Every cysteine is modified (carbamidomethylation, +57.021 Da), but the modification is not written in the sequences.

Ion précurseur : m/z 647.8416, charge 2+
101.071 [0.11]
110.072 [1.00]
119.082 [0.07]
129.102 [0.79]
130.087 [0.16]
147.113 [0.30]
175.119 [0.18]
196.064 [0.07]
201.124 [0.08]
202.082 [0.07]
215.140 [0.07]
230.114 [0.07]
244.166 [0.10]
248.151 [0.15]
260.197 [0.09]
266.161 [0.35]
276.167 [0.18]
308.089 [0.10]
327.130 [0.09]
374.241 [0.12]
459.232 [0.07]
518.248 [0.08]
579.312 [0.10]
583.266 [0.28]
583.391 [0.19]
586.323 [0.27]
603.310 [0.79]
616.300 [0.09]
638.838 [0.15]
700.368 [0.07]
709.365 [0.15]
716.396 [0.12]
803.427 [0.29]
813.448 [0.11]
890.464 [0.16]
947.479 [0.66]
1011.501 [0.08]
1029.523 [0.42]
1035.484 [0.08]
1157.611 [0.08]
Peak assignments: 110.072 H immonium; 129.102 y1-H2O+; 130.087 y1-NH3+; 147.113 y1+; 248.151 b2-H2O+; 260.197 y2+; 266.161 b2+; 327.130 int NPD; 374.241 y3+; 518.248 b9++; 579.312 y10++; 586.323 y5+; 638.838 precursor-H2O++; 700.368 y6+; 709.365 b6+; 813.448 y7+; 1011.501 y9-H2O+; 1029.523 y9+; 1035.484 b9+; 1157.611 y10+
Best hit: HKTDLNPDNLK
Estimated probability: 0.99
Modifications: none
Mass error: +0.7 ppm
Share of listed intensity explained: 55%
Cleavages seen: 8 of 10
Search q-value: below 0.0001
Protein: creatine kinase (ckbb, Q8AY63)
Residues the ladder does not order: T3-D4, P7-D8
Probably co-isolated: NSM(ox)GSSLPTETR, 2+, precursor 648.30. Ions: 175.119 y1+; 202.082 b2+; 276.167 y2+; 603.310 y5+; 716.396 y6+; 803.427 y7+; 890.464 y8+; 947.479 y9+

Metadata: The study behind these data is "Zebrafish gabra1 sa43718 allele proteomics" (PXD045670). Organism(s): Danio rerio. The sample: material: whole brain homogenate. The digest was prepared with trypsin. Instrument | Q Exactive.